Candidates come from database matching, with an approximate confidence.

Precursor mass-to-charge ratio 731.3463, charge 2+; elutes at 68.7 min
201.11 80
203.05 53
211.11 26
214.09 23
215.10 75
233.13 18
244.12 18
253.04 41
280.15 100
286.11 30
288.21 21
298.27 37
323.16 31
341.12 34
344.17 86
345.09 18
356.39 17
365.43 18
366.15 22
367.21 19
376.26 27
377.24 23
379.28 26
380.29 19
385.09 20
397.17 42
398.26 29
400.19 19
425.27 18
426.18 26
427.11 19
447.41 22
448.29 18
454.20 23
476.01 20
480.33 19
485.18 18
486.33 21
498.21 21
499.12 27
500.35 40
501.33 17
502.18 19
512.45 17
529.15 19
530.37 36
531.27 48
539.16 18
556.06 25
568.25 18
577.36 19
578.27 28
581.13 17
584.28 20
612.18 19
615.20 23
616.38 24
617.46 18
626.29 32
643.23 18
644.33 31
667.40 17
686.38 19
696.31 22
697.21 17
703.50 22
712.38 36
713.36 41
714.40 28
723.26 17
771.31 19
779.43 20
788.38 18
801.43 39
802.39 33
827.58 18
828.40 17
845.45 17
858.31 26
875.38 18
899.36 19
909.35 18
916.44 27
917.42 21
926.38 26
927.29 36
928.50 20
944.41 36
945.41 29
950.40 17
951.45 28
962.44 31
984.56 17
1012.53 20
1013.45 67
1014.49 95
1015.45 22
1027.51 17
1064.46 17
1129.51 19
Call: DVEWNSGSSPISIA (confident, 99%)
Modifications: none | Elemental formula: C63H96N16O24 | Mass error: -0.2 ppm | Intensity explained: 20% | Bonds covered: 8 of 13 | Observed mass: 1460.678 Da | Specificity: one end was not made by the enzyme | Residues whose order the peaks leave open: D1-V2, S6-G7, P10-S12, I13-A14
Fragment annotation:
- b3, 344.17
- b2, 215.10
- y2, 203.05
- b6-18, 713.36
- y5, 500.35
- b4, 530.37
- b9-18, 944.41
- b5-18, 626.29
- b9, 962.44
- b5, 644.33
- b8-17, 858.31
- b7-17, 771.31
- b8, 875.38
- b7, 788.38
- y5 isotope, 501.33

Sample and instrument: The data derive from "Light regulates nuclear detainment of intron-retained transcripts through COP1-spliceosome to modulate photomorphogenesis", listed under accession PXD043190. Sample: Arabidopsis thaliana. Sample details: genotype: DCS5 overexpression (YFP tag); treatment: immunoprecipitation bait DCS5 (YFP tag). Digest: trypsin. Acquisition details: instrument Orbitrap Fusion, fragmentation HCD. Fragment tolerance: 0.5 m/z.